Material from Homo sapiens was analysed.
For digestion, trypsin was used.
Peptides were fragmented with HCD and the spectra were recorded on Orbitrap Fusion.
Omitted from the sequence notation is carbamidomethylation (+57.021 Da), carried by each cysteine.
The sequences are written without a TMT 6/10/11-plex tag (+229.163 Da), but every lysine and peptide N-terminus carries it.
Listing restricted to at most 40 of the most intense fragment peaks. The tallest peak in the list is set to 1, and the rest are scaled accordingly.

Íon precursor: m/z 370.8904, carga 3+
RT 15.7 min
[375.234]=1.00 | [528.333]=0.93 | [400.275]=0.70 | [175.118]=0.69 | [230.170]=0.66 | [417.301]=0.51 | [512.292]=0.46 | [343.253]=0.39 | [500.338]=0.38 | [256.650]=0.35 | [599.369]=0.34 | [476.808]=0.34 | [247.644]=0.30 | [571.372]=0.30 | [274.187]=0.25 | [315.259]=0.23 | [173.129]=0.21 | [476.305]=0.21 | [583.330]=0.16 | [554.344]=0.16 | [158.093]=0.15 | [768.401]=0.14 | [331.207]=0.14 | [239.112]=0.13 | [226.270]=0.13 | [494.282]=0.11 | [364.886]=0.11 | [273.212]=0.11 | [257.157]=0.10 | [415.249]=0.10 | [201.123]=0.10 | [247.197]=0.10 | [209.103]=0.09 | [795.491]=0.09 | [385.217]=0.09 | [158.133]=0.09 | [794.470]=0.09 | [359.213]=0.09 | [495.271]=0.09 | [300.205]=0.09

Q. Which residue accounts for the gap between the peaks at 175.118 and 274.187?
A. The match is valine (V): gap 99.069, residue mass 99.068.

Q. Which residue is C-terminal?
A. R, that is, arginine.

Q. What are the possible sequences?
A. IGQAHTVR
Conf.: high, 99%
Runners-up: none found

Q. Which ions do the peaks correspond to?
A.
175.118 y1
274.187 y2
375.234 y3
512.292 y4
256.650 y4^2
583.330 y5
768.401 y7
343.253 b1
400.275 b2
528.333 b3
599.369 b4
158.093 y1-NH3
257.157 y2-NH3
494.282 y4-H2O
495.271 y4-NH3
247.644 y4-H2O^2
315.259 a1
500.338 a3
571.372 a4
364.886 precursor-H2O^3
173.129 int(TV-CO)
201.123 int(TV)
209.103 int(AH)
239.112 int(HT)
230.170 cleaved tag

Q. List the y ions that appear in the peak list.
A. y1, y2, y3, y4, y5 and y7.

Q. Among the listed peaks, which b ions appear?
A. b1, b2, b3 and b4.

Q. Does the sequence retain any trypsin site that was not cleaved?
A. Zero missed sites.